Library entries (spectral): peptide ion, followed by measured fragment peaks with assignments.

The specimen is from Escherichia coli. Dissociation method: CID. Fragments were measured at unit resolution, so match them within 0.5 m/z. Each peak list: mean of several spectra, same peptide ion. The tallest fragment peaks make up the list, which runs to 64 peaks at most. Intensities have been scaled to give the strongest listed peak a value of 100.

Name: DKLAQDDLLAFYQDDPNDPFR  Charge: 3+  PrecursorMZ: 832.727
-----
745.30 = 100% y6
975.30 = 89% y8
1039.60 = 87% b18^2
1230.40 = 66%
419.20 = 62% y3
1083.40 = 58% b10
860.30 = 58% y7
1103.40 = 51% y9
1012.40 = 44% b9
1084.40 = 43% b10+i
976.40 = 42% y8+i
818.20 = 40%
819.00 = 39%
1231.40 = 39%
746.30 = 35% y6+i
743.10 = 35% y12^2
707.60 = 35% y11^2
1161.70 = 34% b20^2
633.70 = 34% y10^2
1040.50 = 34%
697.60 = 33% b12^2
761.40 = 30% b13^2
1266.50 = 26% y10
876.40 = 22% b15^2
1013.30 = 22% b9+i
861.30 = 22% y7+i
1393.60 = 21% b12
1104.40 = 21% y9+i
634.30 = 19%
1085.40 = 19%
977.30 = 18%
899.30 = 18% b8
1086.40 = 18%
815.80 = 18%
1267.40 = 17% y10+i
534.30 = 17% y4
625.10 = 17%
797.40 = 16%
616.00 = 16% b11^2
1030.90 = 16% b18-NH3^2 or b18-H2O^2
420.20 = 15% y3+i
698.30 = 15% y11-H2O^2
982.00 = 14% b17^2
699.30 = 14%
1232.40 = 14%
1394.60 = 13% b12+i
552.30 = 13% y9^2
982.40 = 13%
877.50 = 13%
373.30 = 13% y6^2
752.70 = 12%
522.10 = 12%
820.80 = 11%
543.30 = 11%
820.00 = 11%
817.60 = 11%
1162.70 = 11%
900.20 = 11% b8+i
803.30 = 10%
641.30 = 10%
996.30 = 10%
552.90 = 10%
811.80 = 10%
740.10 = 10%
-----
Assignment confidence: 99%

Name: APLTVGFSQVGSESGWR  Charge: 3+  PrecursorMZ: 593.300
-----
778.20 = 100% y7
901.20 = 88% b9
760.20 = 83%
581.20 = 80%
500.80 = 78% b10^2
505.20 = 75% y4
581.50 = 65%
418.20 = 63% y3
686.20 = 63% b7
680.90 = 52% b14^2
546.90 = 51% y10^2
380.70 = 49%
529.20 = 39% b11^2
902.30 = 35% b9+i
779.30 = 34% y7+i
1000.30 = 33% b10
721.20 = 32% y6
537.80 = 30%
572.80 = 26% b12^2
634.20 = 26% y5
361.20 = 25% y2 or y6^2
761.30 = 24%
430.40 = 24%
859.30 = 24%
628.30 = 22%
482.00 = 21% b5
640.00 = 21%
687.20 = 20% b7+i
442.10 = 19%
877.30 = 18% y8
672.00 = 17%
439.30 = 17% y8^2
530.50 = 16%
700.50 = 15%
451.30 = 15% b9^2
506.20 = 14% y4+i
486.90 = 14%
637.40 = 14% b13^2
740.00 = 13%
389.80 = 13% y7^2
1001.30 = 13% b10+i
668.20 = 13% b7-H2O
383.30 = 12% b4
648.90 = 12% y12^2
502.40 = 12%
682.20 = 11%
860.40 = 11%
563.80 = 11%
419.30 = 11% y3+i
883.50 = 10%
803.00 = 10%
570.30 = 10%
689.60 = 10%
703.10 = 10%
802.20 = 10% b16^2
1057.60 = 10% b11
352.30 = 10%
382.00 = 10%
464.30 = 10%
539.20 = 9% b6
649.40 = 9%
748.80 = 9% y14^2
722.20 = 9% y6+i
773.50 = 9% b8
-----
Assignment confidence: 99%